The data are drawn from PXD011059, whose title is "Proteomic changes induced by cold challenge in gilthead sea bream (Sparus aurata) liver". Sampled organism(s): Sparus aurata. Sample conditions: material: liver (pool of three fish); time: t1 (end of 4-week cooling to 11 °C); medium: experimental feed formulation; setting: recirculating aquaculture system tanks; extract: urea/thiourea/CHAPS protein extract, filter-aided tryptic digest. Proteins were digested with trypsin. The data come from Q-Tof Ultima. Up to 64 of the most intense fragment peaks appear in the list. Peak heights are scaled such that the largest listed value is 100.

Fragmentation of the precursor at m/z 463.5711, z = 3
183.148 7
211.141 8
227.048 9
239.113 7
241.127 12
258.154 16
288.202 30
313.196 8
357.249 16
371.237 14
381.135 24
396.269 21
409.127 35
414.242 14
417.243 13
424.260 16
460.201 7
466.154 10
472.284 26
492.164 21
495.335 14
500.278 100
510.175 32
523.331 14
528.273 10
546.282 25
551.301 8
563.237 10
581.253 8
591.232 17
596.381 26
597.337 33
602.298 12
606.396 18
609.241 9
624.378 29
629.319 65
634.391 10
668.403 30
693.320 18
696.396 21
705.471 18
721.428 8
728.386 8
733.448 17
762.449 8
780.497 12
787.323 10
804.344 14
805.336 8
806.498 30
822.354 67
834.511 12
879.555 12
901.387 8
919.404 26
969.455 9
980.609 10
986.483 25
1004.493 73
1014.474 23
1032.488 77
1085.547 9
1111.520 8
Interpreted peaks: 500.278 [b4] | 629.319 [y5-CH4SO] | 597.337 [b5] | 288.202 [y2] | 668.403 [a6] | 472.284 [a4] | 546.282 [y4] | 696.396 [b6] | 693.320 [y5] | 258.154 [b2] | 371.237 [b3] | 417.243 [y3] | 241.127 [b2-NH3] | 528.273 [y4-H2O] | 728.386 [y6-CH4SO]
Peptide: TRLEPVM[Oxidation]EELR 99%
Modified residues: oxidation on M7
Calculated monoisotopic mass: 1387.7130 Da
Mass error: -15.4 ppm
Matched intensity: 32%
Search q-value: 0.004